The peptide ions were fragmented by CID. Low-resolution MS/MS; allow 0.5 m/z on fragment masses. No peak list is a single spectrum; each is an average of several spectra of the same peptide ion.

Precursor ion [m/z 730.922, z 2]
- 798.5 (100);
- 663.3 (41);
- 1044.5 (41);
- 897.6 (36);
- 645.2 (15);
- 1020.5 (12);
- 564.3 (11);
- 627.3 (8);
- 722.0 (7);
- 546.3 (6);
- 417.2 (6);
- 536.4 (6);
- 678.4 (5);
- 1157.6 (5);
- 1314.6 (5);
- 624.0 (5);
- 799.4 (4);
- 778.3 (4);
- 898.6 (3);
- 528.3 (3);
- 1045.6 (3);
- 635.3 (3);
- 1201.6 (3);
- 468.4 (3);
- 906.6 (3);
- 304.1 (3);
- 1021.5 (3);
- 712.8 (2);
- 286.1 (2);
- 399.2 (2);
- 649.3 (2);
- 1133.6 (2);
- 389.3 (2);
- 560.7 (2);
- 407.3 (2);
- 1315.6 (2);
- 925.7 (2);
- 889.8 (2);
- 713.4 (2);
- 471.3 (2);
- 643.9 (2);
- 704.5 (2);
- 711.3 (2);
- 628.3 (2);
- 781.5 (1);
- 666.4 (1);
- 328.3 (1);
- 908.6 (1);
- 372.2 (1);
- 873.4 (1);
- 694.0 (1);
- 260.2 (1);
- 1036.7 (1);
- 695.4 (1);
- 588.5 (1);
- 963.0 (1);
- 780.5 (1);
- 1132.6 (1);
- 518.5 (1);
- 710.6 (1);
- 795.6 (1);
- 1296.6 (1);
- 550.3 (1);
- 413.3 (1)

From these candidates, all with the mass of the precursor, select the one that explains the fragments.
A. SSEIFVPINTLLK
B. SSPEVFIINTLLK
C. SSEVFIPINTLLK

It is A, SSEIFVPINTLLK. Matches (b and y ions) = 14 for A, 7 for B and 11 for C.

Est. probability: 99%
Interpreted peaks: 286.1 b3-H2O; 304.1 b3; 389.3 a4; 399.2 b4-H2O; 417.2 b4; 536.4 a5; 546.3 b5-H2O; 564.3 b5; 645.2 b6-H2O; 663.3 b6; 678.4 y12-H2O++; 722.0 parent-H2O++; 798.5 y7; 799.4 y7 13C; 897.6 y8; 898.6 y8 13C; 1044.5 y9; 1045.6 y9 13C; 1157.6 y10; 1201.6 b11; 1314.6 b12; 1315.6 b12 13C